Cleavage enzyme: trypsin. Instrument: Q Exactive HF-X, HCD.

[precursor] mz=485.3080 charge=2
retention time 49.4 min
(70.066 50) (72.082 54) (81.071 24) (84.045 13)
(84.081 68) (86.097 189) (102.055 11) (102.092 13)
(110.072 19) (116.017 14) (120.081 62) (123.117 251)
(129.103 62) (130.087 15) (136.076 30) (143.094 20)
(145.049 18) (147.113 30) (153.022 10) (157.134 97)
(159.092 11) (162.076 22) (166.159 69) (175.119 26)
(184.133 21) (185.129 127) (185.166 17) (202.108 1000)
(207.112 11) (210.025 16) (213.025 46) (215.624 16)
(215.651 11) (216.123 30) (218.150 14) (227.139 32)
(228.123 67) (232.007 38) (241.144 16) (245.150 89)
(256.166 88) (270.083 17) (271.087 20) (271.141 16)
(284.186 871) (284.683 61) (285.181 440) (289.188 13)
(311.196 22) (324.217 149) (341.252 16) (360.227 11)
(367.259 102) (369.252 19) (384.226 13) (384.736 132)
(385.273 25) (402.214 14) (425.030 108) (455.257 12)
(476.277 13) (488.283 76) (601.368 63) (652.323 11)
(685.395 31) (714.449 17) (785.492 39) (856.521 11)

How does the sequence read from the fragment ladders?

The precursor appears at m/z 485.3080 with charge 2+; its neutral mass is 968.601 Da.

Reading from the C-terminal end, the y series starts at water plus a proton (19.018):
y1 147.113: +128.095 = K
y2 218.150: +71.037 = A
y3 289.188: +71.038 = A
y4 360.227: +71.039 = A
y? 488.283: +128.056 = a gap (could be Q, or A + G, in either order)
y? 601.368: +113.085 = L/I
y? 714.449: +113.081 = L/I
y? 785.492: +71.043 = A
y? 856.521: +71.029 = A
Last y ion to MH+: 113.09 = L/I

b-ion ladder, read starting at the N-terminus, from a single proton (1.007):
b2 185.129: +184.122 = a gap (could be A + L/I, in either order)
b3 256.166: +71.037 = A
b4 369.252: +113.086 = L/I

Together the steps give LAALL<128.056>AAAK, with each open stretch written as its mass. L stands for leucine or isoleucine, which have the same mass.

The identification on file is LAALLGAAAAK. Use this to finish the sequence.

Gap 128.056 -> GA (128.059)
The peptide's calculated mass is 968.602 Da.

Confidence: firm
Fragment annotation: 147.113 is y1+ | 218.150 is y2+ | 289.188 is y3+ | 360.227 is y4+ | 488.283 is y6+ | 601.368 is y7+ | 714.449 is y8+ | 785.492 is y9+ | 856.521 is y10+ | 185.129 is b2+ | 256.166 is b3+ | 369.252 is b4+ | 129.103 is y1-H2O+ | 130.087 is y1-NH3+ | 384.736 is y9-NH3++ | 157.134 is a2+ | 84.081 is immonium K-NH3 | 86.097 is immonium L/I